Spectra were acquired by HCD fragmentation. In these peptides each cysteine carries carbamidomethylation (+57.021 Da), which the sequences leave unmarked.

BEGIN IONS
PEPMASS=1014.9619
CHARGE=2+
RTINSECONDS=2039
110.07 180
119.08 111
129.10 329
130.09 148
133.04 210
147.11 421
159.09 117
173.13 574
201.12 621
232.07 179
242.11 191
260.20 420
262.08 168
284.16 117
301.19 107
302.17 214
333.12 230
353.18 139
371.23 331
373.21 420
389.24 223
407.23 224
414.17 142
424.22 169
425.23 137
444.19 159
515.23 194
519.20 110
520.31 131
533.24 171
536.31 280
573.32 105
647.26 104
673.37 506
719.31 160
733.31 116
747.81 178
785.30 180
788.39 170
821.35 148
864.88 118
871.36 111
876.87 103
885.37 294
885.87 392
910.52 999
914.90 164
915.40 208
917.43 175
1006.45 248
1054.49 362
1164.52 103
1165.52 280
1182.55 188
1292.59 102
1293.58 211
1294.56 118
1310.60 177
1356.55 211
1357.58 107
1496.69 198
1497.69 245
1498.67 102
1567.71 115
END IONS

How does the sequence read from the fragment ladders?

Precursor at m/z 1014.9619 and 2+, hence neutral mass 2027.909 Da.

y series, read from the C-terminus, starting from water plus a proton (19.018):
y1 147.11: +128.09 = K
y2 260.20: +113.09 = L/I
y3 389.24: +129.04 = E
y4 536.31: +147.07 = F
y5 673.37: +137.06 = H
y6 788.39: +115.02 = D
y7 917.43: +129.04 = E
y8 1054.49: +137.06 = H
y9 1182.55: +128.06 = Q
y10 1310.60: +128.05 = Q
y11 1496.69: +186.09 = W
y12 1567.71: +71.02 = A
Subtracting the last y ion from MH+: 461.21 = a gap of unknown composition

b-ion series, N-terminus onward, starting at 1.007 (a proton):
b2 201.12: +200.11 = possibly L/I + S, or T + V
b3 302.17: +101.05 = T
b5 533.24: +231.07 = possibly A + C(+57.02)
b6 719.31: +186.07 = W
b? 1356.55: +637.24 = a gap of unknown composition

Given the precursor mass, the b ion at 302.17 and the y ion at 1567.71 break bonds that are 160.04 apart: C(+57.02)

Together the steps give [gap 200.11]TCAWQQHEDHFELK, with each open stretch written as its mass. Mass does not tell L from I, so L stands for either.

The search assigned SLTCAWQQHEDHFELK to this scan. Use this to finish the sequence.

200.11 Da is SL, whose residues add up to 200.116.
The peptide's calculated mass is 2027.916 Da.

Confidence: 99%
Assignments:
H immonium 110.07
y1-H2O 129.10
y1-NH3 130.09
C(cam) immonium 133.04
y1 147.11
W immonium 159.09
a2 173.13
b2 201.12
int. CA 232.07
y2 260.20
int. TC 262.08
b3-H2O 284.16
b3 302.17
int. TCA 333.12
y3-H2O 371.23
y3 389.24
int. HFE 414.17
b4-H2O 444.19
b5-H2O 515.23
int. HEDH 519.20
b5 533.24
y4 536.31
y5 673.37
b6 719.31
y6 788.39
b14-NH3^2 876.87
b14^2 885.37
b14^2+i 885.87
y14^2 914.90
y14^2+i 915.40
y7 917.43
parent-NH3^2 1006.45
y8 1054.49
y9-H2O 1164.52
y9-NH3 1165.52
y9 1182.55
y10-H2O 1292.59
y10-NH3 1293.58
y10 1310.60
b11 1356.55
y11 1496.69
y11+i 1497.69
y12 1567.71